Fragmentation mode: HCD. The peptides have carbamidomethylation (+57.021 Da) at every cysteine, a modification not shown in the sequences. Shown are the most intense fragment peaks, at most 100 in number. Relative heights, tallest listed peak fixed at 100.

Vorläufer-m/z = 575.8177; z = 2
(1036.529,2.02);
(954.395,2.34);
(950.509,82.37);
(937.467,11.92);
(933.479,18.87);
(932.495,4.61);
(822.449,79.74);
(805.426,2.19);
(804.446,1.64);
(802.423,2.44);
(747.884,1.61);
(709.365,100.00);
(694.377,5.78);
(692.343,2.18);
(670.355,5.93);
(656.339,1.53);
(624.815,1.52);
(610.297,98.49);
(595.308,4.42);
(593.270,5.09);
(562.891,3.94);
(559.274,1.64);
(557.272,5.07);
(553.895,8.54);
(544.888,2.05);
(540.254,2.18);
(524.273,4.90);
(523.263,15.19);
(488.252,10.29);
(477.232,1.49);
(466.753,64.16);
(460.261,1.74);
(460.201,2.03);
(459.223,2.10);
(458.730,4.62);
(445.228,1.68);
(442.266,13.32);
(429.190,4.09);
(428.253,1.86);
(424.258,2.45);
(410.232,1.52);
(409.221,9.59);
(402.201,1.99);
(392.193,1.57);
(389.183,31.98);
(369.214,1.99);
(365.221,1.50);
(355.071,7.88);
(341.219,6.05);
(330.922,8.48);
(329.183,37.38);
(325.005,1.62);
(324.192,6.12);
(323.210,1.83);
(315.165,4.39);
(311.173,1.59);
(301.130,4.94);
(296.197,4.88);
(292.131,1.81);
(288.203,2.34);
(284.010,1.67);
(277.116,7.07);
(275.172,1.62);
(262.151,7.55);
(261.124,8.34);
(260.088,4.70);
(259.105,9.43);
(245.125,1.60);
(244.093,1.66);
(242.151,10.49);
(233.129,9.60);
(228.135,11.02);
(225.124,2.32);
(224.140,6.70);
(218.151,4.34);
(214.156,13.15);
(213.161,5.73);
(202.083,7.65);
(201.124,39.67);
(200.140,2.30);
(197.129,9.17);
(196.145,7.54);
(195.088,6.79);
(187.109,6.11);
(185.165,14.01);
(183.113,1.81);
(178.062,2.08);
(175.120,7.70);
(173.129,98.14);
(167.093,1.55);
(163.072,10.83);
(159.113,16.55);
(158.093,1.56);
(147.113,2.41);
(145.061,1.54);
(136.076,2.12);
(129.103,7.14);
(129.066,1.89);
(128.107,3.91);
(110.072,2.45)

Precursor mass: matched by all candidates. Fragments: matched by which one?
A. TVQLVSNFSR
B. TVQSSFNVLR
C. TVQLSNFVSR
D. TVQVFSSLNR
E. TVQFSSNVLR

A; TVQLVSNFSR. How many b and y ions match? 11 for A, 6 for B, 8 for C, 6 for D and 6 for E.

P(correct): 99%
Assigned peaks:
158.093,y1-NH3
159.113,internal VS-CO
173.129,a2
175.120,y1
183.113,b2-H2O
185.165,internal LV-CO
187.109,internal VS
200.140,internal VQ-CO
201.124,b2
202.083,internal SN
213.161,internal LV
214.156,internal QL-CO
228.135,internal VQ
242.151,internal QL
245.125,y2-NH3
262.151,y2
311.173,b3-H2O
329.183,b3
341.219,internal VQL
392.193,y3-NH3
409.221,y3
424.258,b4-H2O
428.253,internal QLVS
442.266,b4
466.753,y8-H2O++
523.263,y4
593.270,y5-NH3
610.297,y5
692.343,y6-NH3
709.365,y6
804.446,y7-H2O
805.426,y7-NH3
822.449,y7
932.495,y8-H2O
933.479,y8-NH3
950.509,y8